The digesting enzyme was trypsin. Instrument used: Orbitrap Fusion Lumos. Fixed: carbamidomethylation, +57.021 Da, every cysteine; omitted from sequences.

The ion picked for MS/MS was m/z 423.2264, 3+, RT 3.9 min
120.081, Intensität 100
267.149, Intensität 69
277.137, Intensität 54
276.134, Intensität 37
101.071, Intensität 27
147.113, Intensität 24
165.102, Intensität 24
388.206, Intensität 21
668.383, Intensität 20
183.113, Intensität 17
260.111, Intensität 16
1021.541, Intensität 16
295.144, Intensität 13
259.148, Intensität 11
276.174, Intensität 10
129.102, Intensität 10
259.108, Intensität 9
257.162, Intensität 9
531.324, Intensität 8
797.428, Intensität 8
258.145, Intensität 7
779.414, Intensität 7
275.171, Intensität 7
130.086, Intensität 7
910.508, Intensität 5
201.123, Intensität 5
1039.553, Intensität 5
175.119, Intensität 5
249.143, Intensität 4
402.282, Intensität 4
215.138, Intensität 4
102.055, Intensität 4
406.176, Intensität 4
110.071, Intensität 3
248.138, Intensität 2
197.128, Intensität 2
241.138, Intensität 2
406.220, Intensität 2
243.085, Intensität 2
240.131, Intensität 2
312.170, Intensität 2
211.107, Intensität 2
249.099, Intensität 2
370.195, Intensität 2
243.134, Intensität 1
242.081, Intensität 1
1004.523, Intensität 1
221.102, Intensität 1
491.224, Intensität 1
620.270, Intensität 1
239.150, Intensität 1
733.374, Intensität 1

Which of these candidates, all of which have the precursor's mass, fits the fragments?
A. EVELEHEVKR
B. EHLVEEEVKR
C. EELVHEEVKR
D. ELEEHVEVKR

A; EVELEHEVKR. How many b and y ions does each candidate match? 7 for A, 4 for B, 4 for C and 4 for D.

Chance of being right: 99%
Fragment assignments: 102.055 a1, 110.071 imm H, 175.119 y1, 201.123 a2, 211.107 b2-H2O, 257.162 y4-H2O 2+, 402.282 y3, 531.324 y4, 668.383 y5, 779.414 y6-H2O, 797.428 y6, 910.508 y7, 1021.541 y8-H2O, 1039.553 y8